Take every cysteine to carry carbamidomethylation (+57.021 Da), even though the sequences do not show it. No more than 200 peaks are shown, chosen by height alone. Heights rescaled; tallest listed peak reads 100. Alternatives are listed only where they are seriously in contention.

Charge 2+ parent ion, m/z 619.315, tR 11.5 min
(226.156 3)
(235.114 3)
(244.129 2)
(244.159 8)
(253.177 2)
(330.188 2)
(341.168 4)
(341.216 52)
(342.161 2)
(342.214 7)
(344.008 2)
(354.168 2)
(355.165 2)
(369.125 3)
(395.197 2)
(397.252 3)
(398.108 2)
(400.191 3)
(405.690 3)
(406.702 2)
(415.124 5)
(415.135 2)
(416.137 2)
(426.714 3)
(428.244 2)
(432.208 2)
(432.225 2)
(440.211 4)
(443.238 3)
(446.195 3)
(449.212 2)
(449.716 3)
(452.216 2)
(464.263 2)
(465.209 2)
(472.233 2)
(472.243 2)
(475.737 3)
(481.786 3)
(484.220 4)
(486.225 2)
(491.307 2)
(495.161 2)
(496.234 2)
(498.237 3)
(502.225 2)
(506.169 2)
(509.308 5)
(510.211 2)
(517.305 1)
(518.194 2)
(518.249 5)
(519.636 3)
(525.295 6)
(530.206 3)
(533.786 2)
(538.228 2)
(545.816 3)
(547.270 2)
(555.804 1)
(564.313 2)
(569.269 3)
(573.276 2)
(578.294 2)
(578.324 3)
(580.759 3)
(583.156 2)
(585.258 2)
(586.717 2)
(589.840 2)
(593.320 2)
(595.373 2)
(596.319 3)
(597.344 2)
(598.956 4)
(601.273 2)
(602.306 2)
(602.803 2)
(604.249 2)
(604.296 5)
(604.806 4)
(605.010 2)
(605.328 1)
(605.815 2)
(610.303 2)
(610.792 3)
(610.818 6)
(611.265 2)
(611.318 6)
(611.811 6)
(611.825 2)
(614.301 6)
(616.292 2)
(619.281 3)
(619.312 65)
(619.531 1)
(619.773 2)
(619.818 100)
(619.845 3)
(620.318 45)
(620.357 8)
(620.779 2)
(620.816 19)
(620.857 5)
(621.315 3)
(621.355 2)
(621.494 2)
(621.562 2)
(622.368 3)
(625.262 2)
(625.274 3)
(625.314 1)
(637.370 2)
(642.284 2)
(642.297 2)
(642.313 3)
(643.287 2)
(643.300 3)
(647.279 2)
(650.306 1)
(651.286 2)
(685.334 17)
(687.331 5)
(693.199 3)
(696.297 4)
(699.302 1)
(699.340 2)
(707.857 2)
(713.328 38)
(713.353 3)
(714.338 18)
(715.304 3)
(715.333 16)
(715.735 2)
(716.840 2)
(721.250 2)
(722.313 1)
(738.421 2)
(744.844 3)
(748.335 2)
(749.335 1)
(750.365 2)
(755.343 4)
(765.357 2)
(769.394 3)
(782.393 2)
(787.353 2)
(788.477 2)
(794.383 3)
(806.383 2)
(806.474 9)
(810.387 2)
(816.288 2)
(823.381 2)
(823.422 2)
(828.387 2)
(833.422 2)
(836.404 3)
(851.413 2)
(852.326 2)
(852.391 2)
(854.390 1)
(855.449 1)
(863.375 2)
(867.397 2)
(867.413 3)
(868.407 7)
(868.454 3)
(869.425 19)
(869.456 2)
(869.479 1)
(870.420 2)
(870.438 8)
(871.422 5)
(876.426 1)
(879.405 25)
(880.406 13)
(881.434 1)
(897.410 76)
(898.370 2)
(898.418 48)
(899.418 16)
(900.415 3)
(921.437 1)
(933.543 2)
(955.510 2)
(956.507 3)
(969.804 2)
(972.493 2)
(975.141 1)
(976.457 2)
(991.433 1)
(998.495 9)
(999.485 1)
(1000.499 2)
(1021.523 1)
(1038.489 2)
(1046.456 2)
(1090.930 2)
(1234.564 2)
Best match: CDRPLAPSPPK
ID confidence: high
PTMs: only the fixed ones
Elemental formula: C53H88N16O16S
Explained intensity: 42%
Bonds covered: 7 of 10
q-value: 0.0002
Order not fixed by the main ion series: C1-D2, P4-L5, P10-K11
Interpreted peaks: 244.159 [y_2], 341.216 [y_3], 405.690 [b_7^2], 415.135 [b_3-17], 428.244 [y_4], 440.211 [b_8-18^2], 449.212 [b_8^2], 481.786 [y_9^2], 525.295 [y_5], 578.324 [y_6-18], 610.303 [parent-18^2], 610.792 [parent-17^2], 614.301 [a_5], 619.312 [parent^2], 625.274 [b_5-17], 642.297 [b_5], 685.334 [a_6], 696.297 [b_6-17], 713.328 [b_6], 782.393 [a_7], 806.474 [y_8], 810.387 [b_7], 869.425 [a_8], 879.405 [b_8-18], 880.406 [b_8-18 isotope], 897.410 [b_8], 898.418 [b_8 isotope], 899.418 [b_8 2nd isotope], 900.415 [b_8 3rd isotope], 976.457 [b_9-18]

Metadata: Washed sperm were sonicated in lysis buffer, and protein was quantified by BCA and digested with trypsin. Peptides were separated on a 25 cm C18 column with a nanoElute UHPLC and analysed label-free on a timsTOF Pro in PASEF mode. Experimental condition: organism: Macaca fascicularis; material: sperm. The peptides come from proteins digested with trypsin. The instrument used was timsTOF Pro.